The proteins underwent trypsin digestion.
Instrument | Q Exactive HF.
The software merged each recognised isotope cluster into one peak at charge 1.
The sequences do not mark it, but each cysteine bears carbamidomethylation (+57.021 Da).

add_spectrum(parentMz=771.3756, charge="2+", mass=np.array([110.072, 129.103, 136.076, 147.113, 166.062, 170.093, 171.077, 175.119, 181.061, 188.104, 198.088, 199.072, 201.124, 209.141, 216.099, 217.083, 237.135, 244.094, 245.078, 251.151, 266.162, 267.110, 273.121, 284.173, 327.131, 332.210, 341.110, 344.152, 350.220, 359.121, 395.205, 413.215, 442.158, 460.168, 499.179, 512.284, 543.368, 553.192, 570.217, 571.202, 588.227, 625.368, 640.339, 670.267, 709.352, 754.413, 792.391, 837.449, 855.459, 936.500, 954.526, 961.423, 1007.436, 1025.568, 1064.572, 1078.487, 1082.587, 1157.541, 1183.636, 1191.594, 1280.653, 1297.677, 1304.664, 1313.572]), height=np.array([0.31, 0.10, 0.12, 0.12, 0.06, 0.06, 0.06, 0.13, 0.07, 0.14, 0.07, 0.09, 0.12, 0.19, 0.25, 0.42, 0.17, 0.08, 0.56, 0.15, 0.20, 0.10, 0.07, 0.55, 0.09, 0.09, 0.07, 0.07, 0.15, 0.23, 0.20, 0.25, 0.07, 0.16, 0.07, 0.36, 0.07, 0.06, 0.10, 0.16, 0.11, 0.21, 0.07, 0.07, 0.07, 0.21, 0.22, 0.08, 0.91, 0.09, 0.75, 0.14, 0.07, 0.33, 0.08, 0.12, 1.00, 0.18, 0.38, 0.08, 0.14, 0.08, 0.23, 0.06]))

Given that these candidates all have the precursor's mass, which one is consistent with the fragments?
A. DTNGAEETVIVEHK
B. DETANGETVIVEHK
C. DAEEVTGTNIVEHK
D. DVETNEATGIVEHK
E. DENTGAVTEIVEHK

Candidate E.

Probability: 99%
Labelled peaks:
mz,ion
147.11,y1
284.17,y2
413.22,y3
512.28,y4
625.37,y5
754.41,y6
855.46,y7
954.53,y8
1025.57,y9
1082.59,y10
1183.64,y11
1297.68,y12
245.08,b2
359.12,b3
460.17,b4
588.23,b6
129.10,y1-18
266.16,y2-18
395.21,y3-18
837.45,y7-18
1064.57,y10-18
1280.65,y12-17
640.34,y12-18^2
341.11,b3-18
442.16,b4-18
499.18,b5-18
570.22,b6-18
571.20,b6-17
670.27,b7-17
217.08,a2
188.10,internal-NT-28
198.09,internal-NT-18
201.12,internal-VT
216.10,internal-NT
244.09,internal-EN
267.11,internal-EH
273.12,internal-NTG
110.07,immonium H